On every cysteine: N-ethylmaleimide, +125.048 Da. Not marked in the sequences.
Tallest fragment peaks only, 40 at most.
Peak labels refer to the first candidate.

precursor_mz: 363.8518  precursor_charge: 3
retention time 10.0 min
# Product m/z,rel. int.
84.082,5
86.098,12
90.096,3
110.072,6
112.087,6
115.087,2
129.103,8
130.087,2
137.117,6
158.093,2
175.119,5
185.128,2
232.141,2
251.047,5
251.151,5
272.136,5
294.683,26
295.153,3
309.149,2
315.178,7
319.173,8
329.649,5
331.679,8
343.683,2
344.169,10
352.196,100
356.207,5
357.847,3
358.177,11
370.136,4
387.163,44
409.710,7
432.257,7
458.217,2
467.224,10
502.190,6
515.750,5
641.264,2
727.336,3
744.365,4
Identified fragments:
  86.098 immonium L/I
  112.087 immonium R-NH3
  158.093 y1-NH3
  175.119 y1
  232.141 y2
  272.136 b2
  294.683 y5++
  319.173 y3
  329.649 b5++
  343.683 y6-NH3++
  352.196 y6++
  357.847 prec-H2O+++
  358.177 prec-NH3+++
  370.136 b3-NH3
  387.163 b3
  409.710 y7++
  432.257 y4
  458.217 b8++
  467.224 y8++
  502.190 b4
  641.264 b5-NH3
Matches:
#1 RDDDRLSGR (prob. 0.99)
Chemical formula: C41H72N18O17
Monoisotopic mass: 1088.5323 Da
Mass error: +1.2 ppm
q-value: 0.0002
Observed mass: 1088.534 Da
Order taken from the database: none

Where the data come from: The sample analysed here came from Drosophila melanogaster. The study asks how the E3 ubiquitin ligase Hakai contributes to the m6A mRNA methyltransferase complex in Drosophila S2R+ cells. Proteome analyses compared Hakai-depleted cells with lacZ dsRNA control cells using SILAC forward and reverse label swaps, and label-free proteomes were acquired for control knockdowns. The protein sample was treated with trypsin for digestion. Fragmentation was carried out by HCD, with Q Exactive Plus as the instrument.